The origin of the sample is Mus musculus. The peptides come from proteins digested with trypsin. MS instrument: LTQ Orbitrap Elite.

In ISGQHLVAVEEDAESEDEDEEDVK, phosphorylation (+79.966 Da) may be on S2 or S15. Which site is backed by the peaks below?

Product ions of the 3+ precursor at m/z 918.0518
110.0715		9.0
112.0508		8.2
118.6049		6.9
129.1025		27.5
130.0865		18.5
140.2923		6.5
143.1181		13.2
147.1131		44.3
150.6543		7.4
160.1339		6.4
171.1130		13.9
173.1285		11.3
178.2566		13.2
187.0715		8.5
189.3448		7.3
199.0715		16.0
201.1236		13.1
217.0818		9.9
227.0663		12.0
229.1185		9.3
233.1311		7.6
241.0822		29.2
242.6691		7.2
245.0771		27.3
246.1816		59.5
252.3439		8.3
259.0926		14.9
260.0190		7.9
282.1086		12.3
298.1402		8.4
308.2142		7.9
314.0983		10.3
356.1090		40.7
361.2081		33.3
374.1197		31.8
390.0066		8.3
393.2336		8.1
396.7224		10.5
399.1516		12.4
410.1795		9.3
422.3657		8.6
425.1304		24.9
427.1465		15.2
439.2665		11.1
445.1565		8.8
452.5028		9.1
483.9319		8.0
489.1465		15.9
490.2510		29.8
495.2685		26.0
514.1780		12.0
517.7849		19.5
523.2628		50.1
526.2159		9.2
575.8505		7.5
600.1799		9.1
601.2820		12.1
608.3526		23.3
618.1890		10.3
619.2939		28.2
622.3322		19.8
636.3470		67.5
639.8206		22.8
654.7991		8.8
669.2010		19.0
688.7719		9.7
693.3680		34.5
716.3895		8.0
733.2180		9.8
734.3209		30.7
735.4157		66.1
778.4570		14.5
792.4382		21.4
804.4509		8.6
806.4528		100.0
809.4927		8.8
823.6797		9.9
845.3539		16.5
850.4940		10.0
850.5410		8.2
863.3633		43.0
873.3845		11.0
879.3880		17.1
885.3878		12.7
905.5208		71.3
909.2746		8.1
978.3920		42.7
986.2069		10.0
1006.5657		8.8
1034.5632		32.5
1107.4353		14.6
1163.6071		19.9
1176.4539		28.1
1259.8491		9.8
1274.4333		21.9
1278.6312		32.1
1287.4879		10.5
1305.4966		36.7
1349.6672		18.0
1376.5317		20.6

It sits on S15: ISGQHLVAVEEDAES[Phospho]EDEDEEDVK. Modification at S15 explains b6 at 636.3470, b8 at 806.4528 and b9 at 905.5208; modification at S2 does not.

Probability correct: 99%
Fragment assignments: 147.11 y1 +K, 246.18 y2 +V, 361.21 y3 +D, 490.25 y4 +E, 619.29 y5 +E, 734.32 y6 +D, 863.36 y7 +E, 978.39 y8 +D, 1107.44 y9 +E, 1274.43 y10 +S[Phospho], 201.12 b2 +IS, 523.26 b5 +GQH, 636.35 b6 +L, 735.42 b7 +V, 806.45 b8 +A, 905.52 b9 +V, 1034.56 b10 +E, 517.78 b10^2+, 1163.61 b11 +E, 1278.63 b12 +D, 639.82 b12^2+, 1349.67 b13 +A, 129.10 y1-H2O, 130.09 y1-NH3, 601.28 y5-H2O, 845.35 y7-H2O, 1176.45 y10-H3PO4, 1305.50 y11-H3PO4, 1376.53 y12-H3PO4, 688.77 y12-H3PO4^2+, 173.13 a2, 495.27 a5, 608.35 a6, 778.46 a8, 1006.57 a10, 885.39 precursor-H3PO4^3+, 143.12 int(VA-CO), 171.11 int(VA), 187.07 int(DA), 217.08 int(ED-CO), 227.07 int(ED-H2O), 229.12 int(VE), 241.08 int(EE-H2O), 245.08 int(ED), 259.09 int(EE), 356.11 int(EED-H2O), 374.12 int(EED), 410.18 int(SGQH), 445.16 int(EEDA), 489.15 int(EDED), 110.07 imm(H)